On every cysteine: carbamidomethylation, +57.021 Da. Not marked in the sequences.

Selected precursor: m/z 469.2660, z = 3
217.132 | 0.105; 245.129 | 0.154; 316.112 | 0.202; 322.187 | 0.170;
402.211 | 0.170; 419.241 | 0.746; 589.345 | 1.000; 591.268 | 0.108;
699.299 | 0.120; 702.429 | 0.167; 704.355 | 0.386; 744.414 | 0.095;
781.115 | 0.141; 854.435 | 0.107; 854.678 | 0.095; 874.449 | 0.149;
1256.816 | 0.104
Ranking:
  FKDAELIGIPFR	90%
Molecular formula: C67H104N16O17; Monoisotopic mass: 1404.7765 Da; Error: -0.3 ppm; Matched intensity: 77%; Bonds covered: 4 of 11; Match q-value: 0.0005; From protein: Proline--tRNA ligase (proS, B1XP53); Location: 547-558; Precursor neutral mass: 1404.776 Da; Order not fixed by the main ion series: F1-L6, G8-I9, F11-R12
Peak identities:
322.187 y2
419.241 y3
589.345 y5
702.429 y6
704.355 b6
402.211 y3-17
217.132 int. PF-28
245.129 int. PF
316.112 int. DAE

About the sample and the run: The study covers Synechococcus sp. and Picosynechococcus sp. PCC 7002. Sample conditions: strain: PCC 7002; material: cells; medium: A+ medium, 37 °C, continuous light; treatment: biotin-phenol 2.5 mM 30 min then H2O2 10 mM 1 min (APEX2 labelling); extract: streptavidin enrichment of biotinylated proteins, on-bead trypsin digest. The proteins had been digested by trypsin. What were the spectra measured on? Q Exactive HF-X. Multiply charged fragments may be listed at their singly charged m/z, since the data were charge-deconvoluted.